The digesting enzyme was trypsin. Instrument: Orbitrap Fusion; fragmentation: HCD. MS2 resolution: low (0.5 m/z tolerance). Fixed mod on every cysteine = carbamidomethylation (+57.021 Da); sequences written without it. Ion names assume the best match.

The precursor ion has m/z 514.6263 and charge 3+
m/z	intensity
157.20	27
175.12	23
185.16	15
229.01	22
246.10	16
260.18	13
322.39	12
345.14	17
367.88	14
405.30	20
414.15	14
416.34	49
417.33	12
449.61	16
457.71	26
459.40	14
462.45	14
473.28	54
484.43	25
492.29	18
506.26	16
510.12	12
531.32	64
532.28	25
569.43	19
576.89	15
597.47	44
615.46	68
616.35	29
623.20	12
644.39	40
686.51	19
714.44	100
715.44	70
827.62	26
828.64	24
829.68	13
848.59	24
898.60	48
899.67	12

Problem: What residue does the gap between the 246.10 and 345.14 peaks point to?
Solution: Subtraction gives 99.04, which matches the residue mass of valine (V) (99.07).

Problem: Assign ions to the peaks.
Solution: b6 714.44; b5 615.46; y5 531.32; y4 416.34; b8 898.60; y6 644.39; b5 13C 616.35; y1-H2O 157.20; b7 827.62; y5 13C 532.28; y1 175.12; b7-H2O(2+) 405.30; y3 345.14; y2 246.10; b9(2+) 506.26; b7(2+) 414.15; b8 13C 899.67; y4 13C 417.33

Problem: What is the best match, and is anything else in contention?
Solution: RISEEVLALDAVAR (confidence 0.99)

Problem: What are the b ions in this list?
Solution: b5, b6, b7, b8 and b9.

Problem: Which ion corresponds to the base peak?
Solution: The peak at m/z 714.44 is b6: the first 6 residues (RISEEV), charge 1+.